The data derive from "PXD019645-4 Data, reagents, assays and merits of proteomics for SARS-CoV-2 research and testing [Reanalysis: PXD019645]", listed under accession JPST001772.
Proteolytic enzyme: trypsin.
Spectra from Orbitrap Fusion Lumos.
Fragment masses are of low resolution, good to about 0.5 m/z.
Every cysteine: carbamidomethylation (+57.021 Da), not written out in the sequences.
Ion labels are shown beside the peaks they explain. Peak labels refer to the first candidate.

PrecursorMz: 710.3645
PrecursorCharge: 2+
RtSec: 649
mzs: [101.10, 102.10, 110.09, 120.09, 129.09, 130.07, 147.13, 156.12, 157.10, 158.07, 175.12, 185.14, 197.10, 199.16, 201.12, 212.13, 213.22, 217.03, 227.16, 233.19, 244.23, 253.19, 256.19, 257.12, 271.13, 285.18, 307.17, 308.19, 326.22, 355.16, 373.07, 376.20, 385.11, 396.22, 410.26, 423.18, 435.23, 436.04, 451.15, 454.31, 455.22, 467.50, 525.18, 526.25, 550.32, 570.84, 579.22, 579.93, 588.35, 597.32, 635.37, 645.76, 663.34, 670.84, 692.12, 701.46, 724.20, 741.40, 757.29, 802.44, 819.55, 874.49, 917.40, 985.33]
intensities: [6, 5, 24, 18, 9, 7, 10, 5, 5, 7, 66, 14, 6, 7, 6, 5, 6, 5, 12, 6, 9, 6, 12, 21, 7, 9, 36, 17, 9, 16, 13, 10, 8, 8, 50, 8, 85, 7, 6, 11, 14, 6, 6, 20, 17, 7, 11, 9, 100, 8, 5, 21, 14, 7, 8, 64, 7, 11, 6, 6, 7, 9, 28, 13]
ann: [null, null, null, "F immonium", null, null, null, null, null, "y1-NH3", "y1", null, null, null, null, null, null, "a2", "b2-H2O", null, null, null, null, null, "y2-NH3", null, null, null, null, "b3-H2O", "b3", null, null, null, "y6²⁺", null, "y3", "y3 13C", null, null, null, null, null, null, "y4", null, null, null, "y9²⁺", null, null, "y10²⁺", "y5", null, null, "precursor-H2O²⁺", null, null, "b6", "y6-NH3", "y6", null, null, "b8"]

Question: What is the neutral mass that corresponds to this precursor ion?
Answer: Take the m/z, subtract 1.00728, multiply what remains by 2, and you get 1418.714 Da.

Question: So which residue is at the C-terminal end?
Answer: R, that is, arginine.

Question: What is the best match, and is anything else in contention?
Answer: EDQIDRLDFIR (confidence 99%)

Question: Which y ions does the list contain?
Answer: y1, y3, y4, y5, y6, y9 and y10.

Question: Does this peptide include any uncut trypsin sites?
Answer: Missed sites: 1, after R6.

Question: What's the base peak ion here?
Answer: The ion at m/z 588.35 is y9²⁺, corresponding to the last 9 residues (QIDRLDFIR), charge 2+.